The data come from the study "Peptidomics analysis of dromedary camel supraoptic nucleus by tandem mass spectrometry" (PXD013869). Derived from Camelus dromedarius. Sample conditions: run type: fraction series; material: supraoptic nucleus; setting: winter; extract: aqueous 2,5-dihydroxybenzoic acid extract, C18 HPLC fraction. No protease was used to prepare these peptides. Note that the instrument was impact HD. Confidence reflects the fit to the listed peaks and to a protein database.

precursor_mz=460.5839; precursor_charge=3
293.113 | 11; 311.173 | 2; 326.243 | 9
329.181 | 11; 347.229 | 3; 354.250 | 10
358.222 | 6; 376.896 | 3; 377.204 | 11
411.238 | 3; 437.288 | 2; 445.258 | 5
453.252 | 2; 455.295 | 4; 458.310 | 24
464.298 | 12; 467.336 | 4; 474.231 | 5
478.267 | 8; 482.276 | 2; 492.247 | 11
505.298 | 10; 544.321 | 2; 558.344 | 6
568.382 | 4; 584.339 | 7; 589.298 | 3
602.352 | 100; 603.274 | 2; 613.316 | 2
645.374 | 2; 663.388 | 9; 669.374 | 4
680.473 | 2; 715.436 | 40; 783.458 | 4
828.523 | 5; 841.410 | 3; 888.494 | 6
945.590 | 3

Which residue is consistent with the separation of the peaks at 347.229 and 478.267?
The gap is 131.038, which matches methionine (M), residue mass 131.040.

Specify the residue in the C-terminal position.
S (serine).

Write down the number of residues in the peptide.
Length: 12 residues.

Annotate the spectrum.
y3+ +KLS (347.23); y4+ +M (478.27); y6+ +GK (663.39); y8+ +PQ (888.49); y10++ +KA (544.32); b2+ +YE (293.11); b4+ +KA (492.25); b5+ +P (589.30); y6-H2O+ (645.37); b4-H2O+ (474.23)

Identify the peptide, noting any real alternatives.
YEKAPQGKMKLS
P(correct): 99%